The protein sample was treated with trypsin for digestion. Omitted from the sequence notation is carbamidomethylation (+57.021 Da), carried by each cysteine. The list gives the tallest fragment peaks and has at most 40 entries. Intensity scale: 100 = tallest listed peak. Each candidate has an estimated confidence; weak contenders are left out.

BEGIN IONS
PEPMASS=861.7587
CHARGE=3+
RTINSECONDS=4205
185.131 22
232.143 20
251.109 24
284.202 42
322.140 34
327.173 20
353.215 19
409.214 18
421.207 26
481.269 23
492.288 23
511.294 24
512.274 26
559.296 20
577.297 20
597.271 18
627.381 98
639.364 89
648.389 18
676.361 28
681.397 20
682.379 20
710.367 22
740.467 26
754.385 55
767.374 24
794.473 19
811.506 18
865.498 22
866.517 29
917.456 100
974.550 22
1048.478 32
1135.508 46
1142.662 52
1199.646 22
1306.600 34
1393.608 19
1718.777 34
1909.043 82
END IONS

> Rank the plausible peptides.
  ALVAPASALAPGGNSGNSMYDFFLGR, 99%

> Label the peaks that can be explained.
b2 at 185.131, y2 at 232.143, b3 at 284.202, y4 at 492.288, y5 at 639.364, b8 at 681.397, y6 at 754.385, b9 at 794.473, b10 at 865.498, y7 at 917.456, y8 at 1048.478, y9 at 1135.508, y11 at 1306.600, y12 at 1393.608, y16 at 1718.777

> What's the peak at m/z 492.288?
The signal at m/z 492.288 is annotated y4: the last 4 residues (FLGR), charge 1+.

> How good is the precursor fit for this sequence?
m/z calculated: 861.7602. Resulting error: -1.7 ppm.